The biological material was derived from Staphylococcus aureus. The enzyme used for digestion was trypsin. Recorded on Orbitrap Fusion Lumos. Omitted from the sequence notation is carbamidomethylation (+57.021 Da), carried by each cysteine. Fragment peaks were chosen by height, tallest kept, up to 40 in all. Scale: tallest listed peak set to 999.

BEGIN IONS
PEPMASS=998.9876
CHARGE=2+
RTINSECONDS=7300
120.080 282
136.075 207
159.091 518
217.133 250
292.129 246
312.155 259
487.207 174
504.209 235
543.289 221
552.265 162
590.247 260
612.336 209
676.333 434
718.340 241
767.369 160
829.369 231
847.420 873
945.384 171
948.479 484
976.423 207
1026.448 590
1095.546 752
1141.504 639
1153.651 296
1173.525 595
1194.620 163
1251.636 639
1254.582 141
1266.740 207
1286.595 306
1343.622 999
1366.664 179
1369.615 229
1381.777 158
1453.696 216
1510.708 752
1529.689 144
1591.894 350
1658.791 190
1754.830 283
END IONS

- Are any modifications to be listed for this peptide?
  No.

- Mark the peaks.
  y8 at 948.479; y9 at 1095.546; y10 at 1194.620; y11 at 1251.636; y12 at 1366.664; y13 at 1453.696; y14 at 1510.708; y16 at 1754.830; y13-H2O++ at 718.340; int(FGS) at 292.129; int(PFGSD) at 504.209; imm F at 120.080

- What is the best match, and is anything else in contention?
  ELPFGSDGVFTPEAFVER (prob. 0.99)

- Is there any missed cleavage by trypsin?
  Count: 0.

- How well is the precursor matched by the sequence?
  From the calculated m/z, 998.9862, an error of +1.4 ppm follows.